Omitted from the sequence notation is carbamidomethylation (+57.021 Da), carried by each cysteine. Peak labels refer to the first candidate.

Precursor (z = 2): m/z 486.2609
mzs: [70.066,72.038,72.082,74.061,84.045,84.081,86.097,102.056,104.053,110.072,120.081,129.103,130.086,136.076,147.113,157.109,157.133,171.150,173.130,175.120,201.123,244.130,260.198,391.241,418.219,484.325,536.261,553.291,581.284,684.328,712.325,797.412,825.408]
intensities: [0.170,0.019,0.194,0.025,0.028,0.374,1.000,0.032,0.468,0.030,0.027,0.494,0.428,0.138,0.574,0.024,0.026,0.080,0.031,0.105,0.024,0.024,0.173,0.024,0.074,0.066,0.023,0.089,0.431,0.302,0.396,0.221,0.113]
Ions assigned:
y1+ +K: 147.113
y2+ +L: 260.198
y3+ +M: 391.241
b4+: 418.219
b5+ +Y: 581.284
b6+ +M: 712.325
b7+ +L: 825.408
y1-H2O+: 129.103
y1-NH3+: 130.086
a5+: 553.291
a6+: 684.328
a7+: 797.412
Imm-K-NH3: 84.081
Imm-L/I: 86.097
Imm-M: 104.053
Imm-F: 120.081
Imm-Y: 136.076
Rank 1: RGFGYMLK - 99%
Modified residues: none | Error: +1.4 ppm | Share of listed intensity explained: 86% | Neutral mass: 970.507 Da | Stretches of unproven order: R1-G4

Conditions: Species sampled: Microbacterium sp. Sample conditions: strain: HG3. The peptides come from proteins digested with trypsin. Instrument | Q Exactive HF.